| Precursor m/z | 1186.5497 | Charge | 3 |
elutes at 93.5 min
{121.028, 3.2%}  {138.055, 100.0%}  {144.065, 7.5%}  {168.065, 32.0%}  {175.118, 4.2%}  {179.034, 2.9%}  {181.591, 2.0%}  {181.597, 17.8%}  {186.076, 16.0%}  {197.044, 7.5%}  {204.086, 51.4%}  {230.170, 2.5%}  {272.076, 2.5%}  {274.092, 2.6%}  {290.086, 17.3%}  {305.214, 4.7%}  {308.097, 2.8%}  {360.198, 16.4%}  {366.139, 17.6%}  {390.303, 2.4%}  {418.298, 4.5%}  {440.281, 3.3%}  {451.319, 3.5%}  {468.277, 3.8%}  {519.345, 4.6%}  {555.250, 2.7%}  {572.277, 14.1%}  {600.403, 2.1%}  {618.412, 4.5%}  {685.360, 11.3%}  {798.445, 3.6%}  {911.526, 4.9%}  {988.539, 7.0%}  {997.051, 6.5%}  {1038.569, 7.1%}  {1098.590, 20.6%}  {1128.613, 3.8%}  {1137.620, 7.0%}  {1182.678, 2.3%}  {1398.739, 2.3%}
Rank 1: [TMTpro]-YTGN[Glycan:HexNAc3Hex4NeuGc1]ASALLILPDQGR
ID confidence: probable
Formula: C141[13C]7H242N26[15N]2O71 | Calculated mass: 3556.6362 Da | Precursor error: -2.5 ppm | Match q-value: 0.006 | Source protein: Serine protease inhibitor A3K (Serpina3k, P07759) | Taxon: Mus musculus | Measured neutral mass: 3556.627 Da | Order not fixed by the main ion series: T2-A5, S6-L8, P12-D13, Q14-G15
Ion assignments:
{121.028, 3.2%}[unknown]  {138.055, 100.0%}[HexNAc fragment oxonium]  {144.065, 7.5%}[HexNAc fragment oxonium]  {168.065, 32.0%}[HexNAc-2H2O oxonium]  {175.118, 4.2%}[y1]  {179.034, 2.9%}[unknown]  {181.591, 2.0%}[unknown]  {181.597, 17.8%}[unknown]  {186.076, 16.0%}[HexNAc-H2O oxonium]  {197.044, 7.5%}[unknown]  {204.086, 51.4%}[HexNAc oxonium]  {230.170, 2.5%}[unknown]  {272.076, 2.5%}[unknown]  {274.092, 2.6%}[unknown]  {290.086, 17.3%}[NeuGc-H2O oxonium]  {305.214, 4.7%}[whole tag]  {308.097, 2.8%}[NeuGc oxonium]  {360.198, 16.4%}[y3]  {366.139, 17.6%}[HexHexNAc oxonium]  {390.303, 2.4%}[unknown]  {418.298, 4.5%}[unknown]  {440.281, 3.3%}[a1]  {451.319, 3.5%}[unknown]  {468.277, 3.8%}[b1]  {519.345, 4.6%}[unknown]  {555.250, 2.7%}[y5-NH3]  {572.277, 14.1%}[y5]  {600.403, 2.1%}[unknown]  {618.412, 4.5%}[unknown]  {685.360, 11.3%}[y6]  {798.445, 3.6%}[y7]  {911.526, 4.9%}[y8]  {988.539, 7.0%}[unknown]  {997.051, 6.5%}[Y0++]  {1038.569, 7.1%}[unknown]  {1098.590, 20.6%}[Y1++]  {1128.613, 3.8%}[unknown]  {1137.620, 7.0%}[unknown]  {1182.678, 2.3%}[y11]  {1398.739, 2.3%}[unknown]

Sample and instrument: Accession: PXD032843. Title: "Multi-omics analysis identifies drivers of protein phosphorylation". The sample was taken from Mus musculus. Experimental condition: strain: Collaborative Cross strains (mixed in multiplex); material: heart; treatment: fasted 6 hours; extract: Fe-NTA phosphopeptide enrichment; multiplexed samples: male and female mice of 58 Collaborative Cross strains plus pooled reference. Cleavage enzyme: trypsin. Fragmentation was carried out by HCD.